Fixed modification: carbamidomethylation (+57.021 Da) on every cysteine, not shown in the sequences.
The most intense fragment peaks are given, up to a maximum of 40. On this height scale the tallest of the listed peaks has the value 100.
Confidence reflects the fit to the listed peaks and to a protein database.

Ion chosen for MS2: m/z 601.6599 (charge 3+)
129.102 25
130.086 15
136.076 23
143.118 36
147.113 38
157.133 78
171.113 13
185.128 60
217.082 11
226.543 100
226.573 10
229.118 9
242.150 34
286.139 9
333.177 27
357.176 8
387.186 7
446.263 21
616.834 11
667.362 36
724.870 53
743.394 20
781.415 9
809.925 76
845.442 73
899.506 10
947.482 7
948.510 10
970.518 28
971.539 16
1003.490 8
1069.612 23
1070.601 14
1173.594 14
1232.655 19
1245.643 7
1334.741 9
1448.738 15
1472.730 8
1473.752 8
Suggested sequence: IAGIDTYVARPAELGEK - high, 99%
PTMs: none
Calculated monoisotopic mass: 1801.9574 Da
Cleavages seen: 10 of 16
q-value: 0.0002
Order not fixed by the main ion series: Y7-R10, P11-E13, G15-E16
Peak identities:
129.102 25 y(1)-18
130.086 15 y(1)-17
136.076 23 immonium Y
143.118 36 internal-GI-28
147.113 38 y(1)
157.133 78 a(2)
171.113 13 internal-GI
185.128 60 b(2)
217.082 11 internal-DT
226.543 100 ?
226.573 10 ?
229.118 9 internal-ID
242.150 34 b(3)
286.139 9 internal-GID
333.177 27 y(3)
357.176 8 internal-AGID
387.186 7 internal-GIDT
446.263 21 y(4)
616.834 11 y(11)^2
667.362 36 y(12)^2
724.870 53 y(13)^2
743.394 20 y(7)
781.415 9 y(14)^2
809.925 76 y(15)^2
845.442 73 y(16)^2
899.506 10 ?
947.482 7 ?
948.510 10 ?
970.518 28 ?
971.539 16 ?
1003.490 8 ?
1069.612 23 ?
1070.601 14 ?
1173.594 14 ?
1232.655 19 y(11)
1245.643 7 ?
1334.741 9 ?
1448.738 15 y(13)
1472.730 8 ?
1473.752 8 ?

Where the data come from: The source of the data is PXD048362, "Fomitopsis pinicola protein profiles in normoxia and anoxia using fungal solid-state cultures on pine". Derived from Fomitopsis pinicola. The protein sample was treated with trypsin for digestion. Acquisition was done on Orbitrap Exploris 480.